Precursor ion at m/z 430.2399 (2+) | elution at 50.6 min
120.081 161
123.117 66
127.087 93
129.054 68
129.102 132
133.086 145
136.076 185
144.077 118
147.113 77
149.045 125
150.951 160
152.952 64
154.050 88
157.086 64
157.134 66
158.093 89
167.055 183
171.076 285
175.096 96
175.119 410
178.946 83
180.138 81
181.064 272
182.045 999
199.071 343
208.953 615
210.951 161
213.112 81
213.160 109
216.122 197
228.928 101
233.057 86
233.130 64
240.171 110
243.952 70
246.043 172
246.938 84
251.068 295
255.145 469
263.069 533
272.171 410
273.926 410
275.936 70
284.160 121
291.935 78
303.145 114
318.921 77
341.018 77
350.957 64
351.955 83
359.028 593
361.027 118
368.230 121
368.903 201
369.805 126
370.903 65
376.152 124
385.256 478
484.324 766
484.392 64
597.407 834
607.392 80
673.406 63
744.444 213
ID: DM[Oxidation]LVLPR
Confidence: very strong
Molecular formula: C37H66N10O11S
Precursor mass error: +2.2 ppm
Bond coverage: 6 of 6
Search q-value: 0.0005
Protein match: U3 small nucleolar RNA-associated protein 22 (PTSG_03712, F2U6D3)
Position in protein: 1015-1021
Species: Salpingoeca rosetta
Observed mass: 858.465 Da
Order not shown by the fragments: none
Fragment assignments:
y1: 175.119
y2: 272.171
y3: 385.256
y4: 484.324
y5: 597.407
y6: 744.444
b2: 263.069
b3: 376.152
y1-NH3: 158.093
y2-NH3: 255.145
y3-NH3: 368.230
b2-CH4SO: 199.071

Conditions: The digesting enzyme was trypsin.